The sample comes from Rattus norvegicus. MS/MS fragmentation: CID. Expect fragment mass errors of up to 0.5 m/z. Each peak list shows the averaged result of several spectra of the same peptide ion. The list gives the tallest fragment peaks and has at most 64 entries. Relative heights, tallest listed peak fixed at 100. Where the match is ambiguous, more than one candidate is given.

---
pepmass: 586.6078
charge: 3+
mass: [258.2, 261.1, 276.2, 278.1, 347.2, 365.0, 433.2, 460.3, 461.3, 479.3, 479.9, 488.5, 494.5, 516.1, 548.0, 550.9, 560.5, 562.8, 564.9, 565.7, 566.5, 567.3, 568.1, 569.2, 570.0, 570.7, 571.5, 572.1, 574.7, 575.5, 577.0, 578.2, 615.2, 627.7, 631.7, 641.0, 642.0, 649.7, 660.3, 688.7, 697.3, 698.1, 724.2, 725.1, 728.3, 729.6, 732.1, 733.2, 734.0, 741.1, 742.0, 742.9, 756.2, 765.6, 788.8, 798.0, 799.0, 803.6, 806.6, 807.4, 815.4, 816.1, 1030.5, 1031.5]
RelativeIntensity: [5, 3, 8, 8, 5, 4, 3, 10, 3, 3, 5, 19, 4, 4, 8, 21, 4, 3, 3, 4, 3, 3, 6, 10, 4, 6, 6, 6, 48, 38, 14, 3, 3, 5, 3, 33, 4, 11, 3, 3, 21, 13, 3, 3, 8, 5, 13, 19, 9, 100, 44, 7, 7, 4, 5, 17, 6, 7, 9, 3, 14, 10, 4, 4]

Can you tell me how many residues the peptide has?
Residues: 15.

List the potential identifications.
YNSLSVHNDHSVEEK
Reliability: confident, 99%

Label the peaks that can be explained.
258.2 is y2-H2O, 261.1 is b2-NH3, 276.2 is y2, 278.1 is b2, 347.2 is b3-H2O, 460.3 is b4-H2O, 461.3 is b4-H2O M+1, 479.3 is y8²⁺, 548.0 is y9²⁺, 641.0 is y11²⁺, 697.3 is y12²⁺, 728.3 is y6, 733.2 is b13-H2O²⁺ or b13-NH3²⁺, 741.1 is y13²⁺, 806.6 is b14²⁺, 1030.5 is b9

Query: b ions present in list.
b2, b9 and b14.

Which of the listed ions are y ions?
y2, y6, y8, y9, y11, y12 and y13.

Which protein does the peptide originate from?
Solute carrier family 15 member 2 (Slc15a2, Q63424), residues 470 to 484.

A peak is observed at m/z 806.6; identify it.
Assignment for m/z 806.6: b14²⁺, i.e. the first 14 residues (YNSLSVHNDHSVEE), charge 2+.